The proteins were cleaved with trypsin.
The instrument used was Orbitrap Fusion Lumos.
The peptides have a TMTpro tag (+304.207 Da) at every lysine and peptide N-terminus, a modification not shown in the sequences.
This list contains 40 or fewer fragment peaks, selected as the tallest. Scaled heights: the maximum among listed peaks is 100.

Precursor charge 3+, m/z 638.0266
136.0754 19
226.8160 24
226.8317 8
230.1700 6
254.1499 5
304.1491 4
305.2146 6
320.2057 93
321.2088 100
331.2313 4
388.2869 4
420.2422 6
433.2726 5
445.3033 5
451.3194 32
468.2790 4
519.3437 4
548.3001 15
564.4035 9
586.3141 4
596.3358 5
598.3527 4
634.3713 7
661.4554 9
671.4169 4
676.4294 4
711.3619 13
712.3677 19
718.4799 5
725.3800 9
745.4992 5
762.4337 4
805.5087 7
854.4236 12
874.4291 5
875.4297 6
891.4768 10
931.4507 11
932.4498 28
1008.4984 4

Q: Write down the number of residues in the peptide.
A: Number of residues: 12.

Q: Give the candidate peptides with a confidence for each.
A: YQEEPGVSGPLK
Conf.: 99%

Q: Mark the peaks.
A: y1 (451.3194), y2 (564.4035), y3 (661.4554), y3++ (331.2313), y4 (718.4799), y5 (805.5087), b1 (468.2790), b2 (596.3358), b3 (725.3800), b4 (854.4236), b6 (1008.4984), PGV internal (254.1499), immonium Y (136.0754), whole tag (305.2146)

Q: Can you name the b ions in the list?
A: b1, b2, b3, b4 and b6.